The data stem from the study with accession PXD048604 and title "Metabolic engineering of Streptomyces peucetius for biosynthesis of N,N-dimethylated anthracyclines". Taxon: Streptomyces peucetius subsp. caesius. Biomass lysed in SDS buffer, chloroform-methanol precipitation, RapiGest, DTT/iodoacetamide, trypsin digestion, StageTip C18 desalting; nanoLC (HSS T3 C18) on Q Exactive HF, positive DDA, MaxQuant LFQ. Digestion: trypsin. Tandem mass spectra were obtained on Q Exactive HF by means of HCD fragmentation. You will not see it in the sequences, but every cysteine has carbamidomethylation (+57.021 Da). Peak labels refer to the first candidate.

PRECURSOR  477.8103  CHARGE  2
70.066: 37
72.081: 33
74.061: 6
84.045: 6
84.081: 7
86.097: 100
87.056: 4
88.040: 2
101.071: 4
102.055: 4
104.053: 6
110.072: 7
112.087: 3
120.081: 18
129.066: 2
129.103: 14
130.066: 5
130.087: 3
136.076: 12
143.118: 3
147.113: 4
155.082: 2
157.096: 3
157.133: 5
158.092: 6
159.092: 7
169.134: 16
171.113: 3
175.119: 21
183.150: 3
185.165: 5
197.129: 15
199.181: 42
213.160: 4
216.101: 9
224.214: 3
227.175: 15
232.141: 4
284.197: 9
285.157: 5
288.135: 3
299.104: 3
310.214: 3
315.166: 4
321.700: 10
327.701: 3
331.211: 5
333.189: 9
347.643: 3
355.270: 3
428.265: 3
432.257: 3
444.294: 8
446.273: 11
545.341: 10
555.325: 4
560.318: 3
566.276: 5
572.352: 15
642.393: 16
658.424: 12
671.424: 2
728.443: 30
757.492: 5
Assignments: 72.081: imm(V), 84.045: imm(Q-NH3), 86.097: imm(L/I), 101.071: imm(Q), 112.087: imm(R-NH3), 129.103: internal GV-CO, 143.118: internal LG-CO, 157.096: internal GV, 158.092: y1-NH3+, 171.113: internal LG, 175.119: y1+, 185.165: internal IV-CO, 199.181: a2+, 213.160: internal IV, 227.175: b2+, 232.141: y2+, 284.197: b3+, 285.157: internal GVQ, 327.701: y6-NH3++, 331.211: y3+, 444.294: y4+, 555.325: y5-NH3+, 572.352: y5+, 671.424: y6+, 728.443: y7+
Candidate sequences:
1. LLGVQIVGR, near certain
Modifications: none
Intensity explained: 55%
Backbone bonds with an ion: 7 of 8
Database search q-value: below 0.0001
From protein: FAD-dependent oxidoreductase (OGH68_29170, A0ABY6IH14)
Location: 400-408
Order not shown by the fragments: none